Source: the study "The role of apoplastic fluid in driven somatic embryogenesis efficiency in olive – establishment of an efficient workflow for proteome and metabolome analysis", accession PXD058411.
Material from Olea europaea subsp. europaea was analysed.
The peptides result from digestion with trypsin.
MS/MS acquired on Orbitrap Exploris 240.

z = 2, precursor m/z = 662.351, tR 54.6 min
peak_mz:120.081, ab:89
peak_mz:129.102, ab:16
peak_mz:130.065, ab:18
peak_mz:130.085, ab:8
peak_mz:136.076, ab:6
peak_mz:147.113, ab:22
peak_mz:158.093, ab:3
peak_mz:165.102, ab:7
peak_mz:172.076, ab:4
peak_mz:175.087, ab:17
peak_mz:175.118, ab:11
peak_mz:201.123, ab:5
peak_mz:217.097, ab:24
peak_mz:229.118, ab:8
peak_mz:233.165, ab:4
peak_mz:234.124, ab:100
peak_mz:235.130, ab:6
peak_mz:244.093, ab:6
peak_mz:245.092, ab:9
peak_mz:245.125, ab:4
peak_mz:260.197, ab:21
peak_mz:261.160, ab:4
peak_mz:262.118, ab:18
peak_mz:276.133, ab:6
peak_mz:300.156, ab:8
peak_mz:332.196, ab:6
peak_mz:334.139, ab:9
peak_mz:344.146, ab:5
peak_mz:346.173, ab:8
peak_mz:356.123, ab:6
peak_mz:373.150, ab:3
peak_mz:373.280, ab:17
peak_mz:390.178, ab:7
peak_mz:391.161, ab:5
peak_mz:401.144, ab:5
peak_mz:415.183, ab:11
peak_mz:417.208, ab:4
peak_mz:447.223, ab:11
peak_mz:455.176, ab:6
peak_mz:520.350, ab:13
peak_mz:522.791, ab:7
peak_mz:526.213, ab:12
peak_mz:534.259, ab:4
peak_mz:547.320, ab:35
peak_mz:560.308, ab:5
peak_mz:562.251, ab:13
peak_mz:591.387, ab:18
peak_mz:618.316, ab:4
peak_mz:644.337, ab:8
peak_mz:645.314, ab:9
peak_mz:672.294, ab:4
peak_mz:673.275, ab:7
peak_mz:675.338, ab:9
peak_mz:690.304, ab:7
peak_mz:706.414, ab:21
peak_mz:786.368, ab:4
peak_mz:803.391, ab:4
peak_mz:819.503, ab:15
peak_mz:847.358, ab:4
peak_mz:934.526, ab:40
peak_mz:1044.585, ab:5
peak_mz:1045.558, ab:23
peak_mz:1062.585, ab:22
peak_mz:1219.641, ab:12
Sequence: NFQDLDAFLLK 0.99
Modified residues: none
Matched intensity: 67%
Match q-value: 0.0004
Protein match: MLP 423 (OLEA9_A002872, A0A8S0QX97)
Residues: 141-151
Taxon: Olea europaea
Neutral mass: 1322.687 Da
Peaks accounted for: a2 at 234.12, immonium F at 120.08, y8 at 934.53, y9-NH3 at 1045.56, y1 at 147.11, y9 at 1062.59, y6 at 706.41, y2 at 260.20, b2 at 262.12, y5 at 591.39, y3 at 373.28, y1-H2O at 129.10, y7 at 819.50, y4 at 520.35, internal-DLDA at 415.18, internal-LDAF at 447.22, internal-DAF at 334.14, b2-NH3 at 245.09, y1-NH3 at 130.09, internal-LDA at 300.16, internal-DL at 229.12, y9-H2O++ at 522.79, b3 at 390.18, internal-FQ at 276.13, internal-AFL at 332.20, internal-QD at 244.09, internal-DLD at 344.15, internal-DL-CO at 201.12, internal-FQD at 391.16, internal-FL at 261.16, internal-FL-CO at 233.17, b3-NH3 at 373.15